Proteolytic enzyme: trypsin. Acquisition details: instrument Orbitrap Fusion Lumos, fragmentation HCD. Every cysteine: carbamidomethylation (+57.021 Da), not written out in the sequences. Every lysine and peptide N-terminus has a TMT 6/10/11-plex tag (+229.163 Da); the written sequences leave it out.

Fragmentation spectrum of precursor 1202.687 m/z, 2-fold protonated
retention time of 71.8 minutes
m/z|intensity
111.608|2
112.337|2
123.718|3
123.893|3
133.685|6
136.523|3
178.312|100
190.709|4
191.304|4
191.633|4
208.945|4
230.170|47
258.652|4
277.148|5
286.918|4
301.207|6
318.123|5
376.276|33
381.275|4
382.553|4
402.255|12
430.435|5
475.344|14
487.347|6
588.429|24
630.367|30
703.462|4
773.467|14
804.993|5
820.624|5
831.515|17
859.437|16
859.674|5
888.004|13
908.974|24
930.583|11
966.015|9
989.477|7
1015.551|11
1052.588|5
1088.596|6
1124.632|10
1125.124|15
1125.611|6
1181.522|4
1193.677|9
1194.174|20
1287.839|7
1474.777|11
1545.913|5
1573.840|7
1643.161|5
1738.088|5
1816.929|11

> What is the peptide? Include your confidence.
ATLDNDEEKVGADIVK (high)

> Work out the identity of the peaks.
* 230.17 = tag ion
* 376.28 = y1
* 630.37 = b4
* 588.43 = y3
* 908.97 = b13^2
* 1194.17 = precursor-NH3^2
* 831.52 = y6
* 859.44 = b6
* 773.47 = y10^2
* 475.34 = y2
* 888.00 = y12^2
* 402.26 = b2
* 930.58 = y7
* 1474.78 = b9
* 1816.93 = b13
* 1193.68 = precursor-H2O^2
* 1573.84 = b10
* 1287.84 = y8
* 301.21 = b1
* 487.35 = a3
* 1545.91 = y10
* 1052.59 = y15^2
* 703.46 = y4

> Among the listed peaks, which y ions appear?
y1, y2, y3, y4, y6, y7, y8, y10, y12 and y15.

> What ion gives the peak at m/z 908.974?
Ion b13^2 is the peak at m/z 908.974: the first 13 residues (ATLDNDEEKVGAD), charge 2+.